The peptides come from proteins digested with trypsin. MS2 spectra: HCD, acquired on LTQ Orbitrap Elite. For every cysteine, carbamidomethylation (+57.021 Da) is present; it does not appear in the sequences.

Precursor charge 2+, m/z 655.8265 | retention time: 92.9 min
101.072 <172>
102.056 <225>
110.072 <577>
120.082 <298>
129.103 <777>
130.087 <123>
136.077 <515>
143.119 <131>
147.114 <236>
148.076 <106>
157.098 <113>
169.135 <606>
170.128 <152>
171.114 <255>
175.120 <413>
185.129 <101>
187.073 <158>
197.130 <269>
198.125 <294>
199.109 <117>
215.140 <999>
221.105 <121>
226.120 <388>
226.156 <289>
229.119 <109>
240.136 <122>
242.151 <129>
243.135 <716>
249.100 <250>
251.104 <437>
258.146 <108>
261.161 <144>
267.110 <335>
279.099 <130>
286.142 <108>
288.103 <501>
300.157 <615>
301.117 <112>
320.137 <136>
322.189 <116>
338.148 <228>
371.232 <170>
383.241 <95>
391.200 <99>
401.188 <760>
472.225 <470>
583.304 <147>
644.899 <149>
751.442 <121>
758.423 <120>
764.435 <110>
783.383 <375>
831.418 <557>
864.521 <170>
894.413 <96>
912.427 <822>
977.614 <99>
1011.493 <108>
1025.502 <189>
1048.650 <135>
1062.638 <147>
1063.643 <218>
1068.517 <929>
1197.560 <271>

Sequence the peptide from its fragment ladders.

At charge 2+, a precursor m/z of 655.8265 gives a neutral mass of 1309.638 Da.

y ions read from the C-terminal end; the starting point is water plus a proton (19.018):
y1 175.120: +156.102 = R
y2 322.189: +147.069 = F
y4 583.304: +261.115 = a gap, perhaps F + N
y6 783.383: +200.079 = a gap, perhaps A + E
y7 912.427: +129.044 = E
y8 1011.493: +99.066 = V
y9 1068.517: +57.024 = G
y10 1197.560: +129.043 = E
Subtract the last y ion from the whole peptide (MH+): 113.09 = L/I

The b series is read from the N-terminus and starts from a proton (1.007):
b2 243.135: +242.128 = a gap, perhaps E + L/I, or K + N
b3 300.157: +57.022 = G

Combined: LEGVE[200.079][261.115]FR. These steps give only the mass of each gap. I and L are not distinguished.

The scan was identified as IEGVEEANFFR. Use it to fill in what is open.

The gap of 200.079 is EA, calculated 200.080.
The gap of 261.115 is NF, calculated 261.111.
Its calculated mass is 1309.630 Da, and the precursor gives 1309.638.

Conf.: very strong
Ion assignments: 102.056: immonium E, 120.082: immonium F, 175.120: y1, 215.140: a2, 243.135: b2, 286.142: EGV internal, 300.157: b3, 322.189: y2, 583.304: y4, 783.383: y6, 894.413: y7-H2O, 912.427: y7, 1011.493: y8, 1068.517: y9, 1197.560: y10